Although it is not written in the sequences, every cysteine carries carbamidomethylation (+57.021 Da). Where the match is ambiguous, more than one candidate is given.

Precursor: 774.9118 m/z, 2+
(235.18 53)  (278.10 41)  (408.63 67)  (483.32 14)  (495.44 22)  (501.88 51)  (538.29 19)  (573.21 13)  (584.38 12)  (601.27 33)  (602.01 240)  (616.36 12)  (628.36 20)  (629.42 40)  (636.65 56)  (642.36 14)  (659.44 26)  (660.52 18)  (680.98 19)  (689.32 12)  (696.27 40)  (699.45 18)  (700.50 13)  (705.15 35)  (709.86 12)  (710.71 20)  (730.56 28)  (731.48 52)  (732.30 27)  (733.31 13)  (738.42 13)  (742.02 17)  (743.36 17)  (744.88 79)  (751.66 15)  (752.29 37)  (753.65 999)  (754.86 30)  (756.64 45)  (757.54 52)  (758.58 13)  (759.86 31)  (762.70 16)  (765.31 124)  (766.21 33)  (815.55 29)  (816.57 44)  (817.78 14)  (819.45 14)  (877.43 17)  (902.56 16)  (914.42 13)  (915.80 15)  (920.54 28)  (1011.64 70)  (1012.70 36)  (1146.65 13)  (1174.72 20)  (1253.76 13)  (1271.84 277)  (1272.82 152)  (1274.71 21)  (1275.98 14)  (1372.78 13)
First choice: (+43.01)-PHPYPALTPEQKK
Certainty: very likely, 85%
Modified residues: carbamylation on the N-terminus
Formula: C71H109N19O20
Calculated mass: 1547.8096 Da
Matched intensity: 24%
Cleavages seen: 7 of 12
Source protein: Fructose-bisphosphate aldolase A (Aldoa, P05064)
Order not fixed by the main ion series: P5-L7, P9-Q11
Identified fragments: 278.10 -> b2; 629.42 -> y5; 636.65 -> y11(2+); 705.15 -> y12(2+); 730.56 -> y6; 920.54 -> b8; 1011.64 -> y9; 1012.70 -> y9 isotope; 1174.72 -> y10; 1271.84 -> y11; 1272.82 -> y11 isotope; 1274.71 -> b11

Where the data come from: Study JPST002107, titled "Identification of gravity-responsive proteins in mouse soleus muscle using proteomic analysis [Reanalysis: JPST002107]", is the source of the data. Organism(s): Mus musculus. Proteins were proteolysed with trypsin. Which instrument and fragmentation? LTQ Orbitrap Elite and CID. Fragment masses are of low resolution, good to about 0.5 m/z.